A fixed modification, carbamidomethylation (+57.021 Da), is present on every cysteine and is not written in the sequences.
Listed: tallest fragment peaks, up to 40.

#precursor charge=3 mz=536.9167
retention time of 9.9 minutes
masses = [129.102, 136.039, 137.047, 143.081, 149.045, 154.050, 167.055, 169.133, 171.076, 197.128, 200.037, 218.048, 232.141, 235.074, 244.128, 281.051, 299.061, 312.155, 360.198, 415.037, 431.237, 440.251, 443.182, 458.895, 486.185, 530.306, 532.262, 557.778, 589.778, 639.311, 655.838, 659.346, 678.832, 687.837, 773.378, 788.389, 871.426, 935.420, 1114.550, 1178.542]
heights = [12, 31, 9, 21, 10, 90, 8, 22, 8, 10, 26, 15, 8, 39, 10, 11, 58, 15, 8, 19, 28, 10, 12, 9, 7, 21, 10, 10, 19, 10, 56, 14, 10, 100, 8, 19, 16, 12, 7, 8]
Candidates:
1. SM(+15.99)PVDKM(+15.99)EEVAQGR	0.99
PTMs: oxidation on M2 and oxidation on M7
Chemical formula: C64H109N19O25S2
Calculated monoisotopic mass: 1607.7283 Da
Precursor mass error: -0.0 ppm
Share of listed intensity explained: 54%
Bond coverage: 11 of 13
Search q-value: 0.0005
From protein: Serine protease SPPA, chloroplastic (SPPA, Q9C9C0)
Residues: 550-563
Annotated peaks:
- 171.076: b2-CH4SO
- 232.141: y2
- 235.074: b2
- 312.155: int. PVD
- 360.198: y3
- 431.237: y4
- 440.251: int. PVDK
- 458.895: y12+++
- 530.306: y5
- 532.262: y9++
- 557.778: y10-CH4SO++
- 589.778: y10++
- 639.311: y11++
- 655.838: y12-CH4SO++
- 659.346: y6
- 678.832: y12-H2O++
- 687.837: y12++
- 788.389: y7
- 871.426: y8-CH4SO
- 935.420: y8
- 1114.550: y10-CH4SO
- 1178.542: y10

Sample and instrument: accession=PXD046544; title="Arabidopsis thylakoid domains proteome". organism=Arabidopsis thaliana. Sample conditions: strain: Col-0; genotype: wild type; material: thylakoid grana fraction. Enzymatic digestion was performed using trypsin. Acquired on Q Exactive with HCD.